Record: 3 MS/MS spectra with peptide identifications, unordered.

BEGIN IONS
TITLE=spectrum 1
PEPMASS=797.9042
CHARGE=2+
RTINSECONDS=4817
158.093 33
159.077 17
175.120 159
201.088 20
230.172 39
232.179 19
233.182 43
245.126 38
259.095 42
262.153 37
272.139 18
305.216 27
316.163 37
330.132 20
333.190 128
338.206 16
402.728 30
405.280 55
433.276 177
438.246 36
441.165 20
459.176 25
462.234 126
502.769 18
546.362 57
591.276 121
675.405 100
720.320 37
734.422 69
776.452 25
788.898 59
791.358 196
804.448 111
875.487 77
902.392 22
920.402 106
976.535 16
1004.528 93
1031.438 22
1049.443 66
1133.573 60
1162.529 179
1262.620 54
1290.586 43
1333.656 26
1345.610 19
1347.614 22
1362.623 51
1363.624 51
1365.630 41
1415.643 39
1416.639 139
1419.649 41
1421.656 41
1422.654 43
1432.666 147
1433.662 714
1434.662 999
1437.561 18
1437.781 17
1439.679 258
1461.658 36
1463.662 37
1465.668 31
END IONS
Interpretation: [TMTpro]-QLEEAEEEASR - very strong
Modifications: a TMTpro tag on the N-terminus
Peak identities: y1 +R at 175.120 | y2 +S at 262.153 | y3 +A at 333.190 | y4 +E at 462.234 | y5 +E at 591.276 | y6 +E at 720.320 | y7 +A at 791.358 | y8 +E at 920.402 | y9 +E at 1049.443 | y10 +L at 1162.529 | b1 +[TMTpro]-Q at 433.276 | b2 +L at 546.362 | b3 +E at 675.405 | b4 +E at 804.448 | b5 +A at 875.487 | b6 +E at 1004.528 | b7 +E at 1133.573 | b8 +E at 1262.620 | b9 +A at 1333.656 | y1-NH3 at 158.093 | y2-NH3 at 245.126 | y3-NH3 at 316.163 | y8-H2O at 902.392 | y9-H2O at 1031.438 | a1 at 405.280 | a4 at 776.452 | a6 at 976.535 | p-H2O++ at 788.898 | internal EEA at 330.132 | internal EEAE at 459.176 | intact tag at 305.216

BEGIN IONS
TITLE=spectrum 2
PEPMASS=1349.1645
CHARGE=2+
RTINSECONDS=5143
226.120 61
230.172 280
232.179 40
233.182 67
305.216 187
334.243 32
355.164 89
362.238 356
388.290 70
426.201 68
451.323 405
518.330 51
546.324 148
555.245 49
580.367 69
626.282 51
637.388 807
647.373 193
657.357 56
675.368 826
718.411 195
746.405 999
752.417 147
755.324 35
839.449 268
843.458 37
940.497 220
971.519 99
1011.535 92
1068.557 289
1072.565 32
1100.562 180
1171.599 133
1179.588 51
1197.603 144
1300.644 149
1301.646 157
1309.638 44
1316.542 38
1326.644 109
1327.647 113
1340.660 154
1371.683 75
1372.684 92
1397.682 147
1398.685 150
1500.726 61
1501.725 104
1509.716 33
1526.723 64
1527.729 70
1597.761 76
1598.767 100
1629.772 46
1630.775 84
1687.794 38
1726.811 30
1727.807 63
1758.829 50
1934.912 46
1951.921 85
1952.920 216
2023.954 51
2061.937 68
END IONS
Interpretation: [TMTpro]-GPSEAPQEAEAEEGATSDGEK[TMTpro] - very strong
Modifications: a TMTpro tag on the N-terminus and a TMTpro tag on K21
Peak identities: y1 +K[TMTpro] at 451.323 | y2 +E at 580.367 | y3 +G at 637.388 | y4 +D at 752.417 | y5 +S at 839.449 | y6 +T at 940.497 | y7 +A at 1011.535 | y8 +G at 1068.557 | y9 +E at 1197.603 | y10 +E at 1326.644 | y11 +A at 1397.682 | y12 +E at 1526.723 | y13 +A at 1597.761 | y14 +E at 1726.811 | y16 +PQ at 1951.921 | b1 +[TMTpro]-G at 362.238 | b3 +PS at 546.324 | b4 +E at 675.368 | b5 +A at 746.405 | b6 +P at 843.458 | b7 +Q at 971.519 | b8 +E at 1100.562 | b9 +A at 1171.599 | b10 +E at 1300.644 | b11 +A at 1371.683 | b12 +E at 1500.726 | b13 +E at 1629.772 | y9-H2O at 1179.588 | b4-H2O at 657.357 | a1 at 334.243 | a3 at 518.330 | a4 at 647.373 | a5 at 718.411 | a8 at 1072.565 | p-NH3++ at 1340.660 | internal PQ at 226.120 | internal PQE at 355.164 | internal EAPQ at 426.201 | internal PQEAE at 555.245 | internal PQEAEA at 626.282 | intact tag at 305.216 | b10 M+1 at 1301.646 | y10 M+1 at 1327.647 | b11 M+1 at 1372.684 | y11 M+1 at 1398.685 | b12 M+1 at 1501.725 | y12 M+1 at 1527.729 | y13 M+1 at 1598.767 | b13 M+1 at 1630.775

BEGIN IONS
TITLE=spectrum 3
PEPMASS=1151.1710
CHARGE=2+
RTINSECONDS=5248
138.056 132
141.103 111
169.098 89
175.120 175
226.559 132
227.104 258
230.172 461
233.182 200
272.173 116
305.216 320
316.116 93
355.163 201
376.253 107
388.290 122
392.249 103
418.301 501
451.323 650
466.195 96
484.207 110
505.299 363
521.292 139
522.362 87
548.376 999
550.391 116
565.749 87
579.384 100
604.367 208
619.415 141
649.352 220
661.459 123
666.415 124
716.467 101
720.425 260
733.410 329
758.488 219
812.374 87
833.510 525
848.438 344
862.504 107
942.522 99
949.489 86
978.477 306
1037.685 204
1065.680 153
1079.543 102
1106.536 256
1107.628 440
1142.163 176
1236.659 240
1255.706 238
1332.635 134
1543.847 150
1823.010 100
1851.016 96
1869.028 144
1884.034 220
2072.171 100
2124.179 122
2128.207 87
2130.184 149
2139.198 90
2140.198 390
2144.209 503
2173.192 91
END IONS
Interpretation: [TMTpro]-LPSRPPLPGSGGSQSGAK[TMTpro] - strong
Modifications: a TMTpro tag on the N-terminus and a TMTpro tag on K18
Peak identities: y1 +K[TMTpro] at 451.323 | y2 +A at 522.362 | y3 +G at 579.384 | y4 +S at 666.415 | y11 at 1236.659 | y14 +PPL at 1543.847 | y17 +PSR at 1884.034 | y17++ at 942.522 | b1 +[TMTpro]-L at 418.301 | b4 +PSR at 758.488 | b7 +PPL at 1065.680 | b17 at 1851.016 | a7 at 1037.685 | a17 at 1823.010 | p-H2O++ at 1142.163 | intact tag at 305.216

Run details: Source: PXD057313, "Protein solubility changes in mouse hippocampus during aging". The specimen is from Mus musculus. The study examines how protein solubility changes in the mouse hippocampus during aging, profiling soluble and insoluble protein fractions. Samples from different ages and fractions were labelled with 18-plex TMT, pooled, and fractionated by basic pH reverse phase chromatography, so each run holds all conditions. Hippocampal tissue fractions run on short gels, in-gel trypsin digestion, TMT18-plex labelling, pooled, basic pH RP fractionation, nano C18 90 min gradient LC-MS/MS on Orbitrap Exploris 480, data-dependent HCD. For digestion, trypsin was used. The fragmentation method was HCD, and the measurements were made on Orbitrap Exploris 480.